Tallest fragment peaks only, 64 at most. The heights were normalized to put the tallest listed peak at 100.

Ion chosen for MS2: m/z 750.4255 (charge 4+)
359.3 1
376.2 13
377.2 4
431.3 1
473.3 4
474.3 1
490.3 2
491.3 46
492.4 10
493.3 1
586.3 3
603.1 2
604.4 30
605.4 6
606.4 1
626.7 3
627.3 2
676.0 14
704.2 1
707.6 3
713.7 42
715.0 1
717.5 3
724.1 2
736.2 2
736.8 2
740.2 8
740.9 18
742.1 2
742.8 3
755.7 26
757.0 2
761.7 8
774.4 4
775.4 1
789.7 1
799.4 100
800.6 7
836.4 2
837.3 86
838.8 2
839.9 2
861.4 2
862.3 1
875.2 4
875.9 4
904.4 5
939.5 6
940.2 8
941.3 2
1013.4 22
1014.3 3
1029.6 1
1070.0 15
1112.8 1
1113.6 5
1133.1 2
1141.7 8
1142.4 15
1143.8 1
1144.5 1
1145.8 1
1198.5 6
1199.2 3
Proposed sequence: [TMT6plex]-ELLVDC[Carbamidomethyl]YK[TMT6plex]PTEAFISGLLDK[TMT6plex] (very strong)
Chemical formula: C129[13C]12H227N26[15N]3O39S | Theoretical neutral mass: 2997.6705 Da | Bond coverage: 9 of 19 | Measured neutral mass: 2997.673 Da | Residues the ladder does not order: E1-D5, C6-K8, P9-F13
Annotation: [(376.2, "y1"), (377.2, "y1 isotope"), (473.3, "y2-H2O"), (474.3, "y2-H2O isotope"), (491.3, "y2"), (492.4, "y2 isotope"), (586.3, "y3-H2O"), (604.4, "y3"), (605.4, "y3 isotope"), (717.5, "y4"), (740.9, "b8²⁺"), (774.4, "y5"), (775.4, "y5 isotope"), (799.4, "b5"), (861.4, "y6"), (862.3, "y6 isotope"), (1013.4, "b13²⁺"), (1070.0, "b14²⁺"), (1141.7, "b16²⁺")]

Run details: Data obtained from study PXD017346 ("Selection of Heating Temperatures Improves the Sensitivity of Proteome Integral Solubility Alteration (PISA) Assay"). Source organism: Homo sapiens. Sample conditions: material: cell line lysate. Cleaved with trypsin. The measurements used Orbitrap Fusion as the mass spectrometer and CID for fragmentation. The fragment scans are low resolution (about ±0.5 m/z).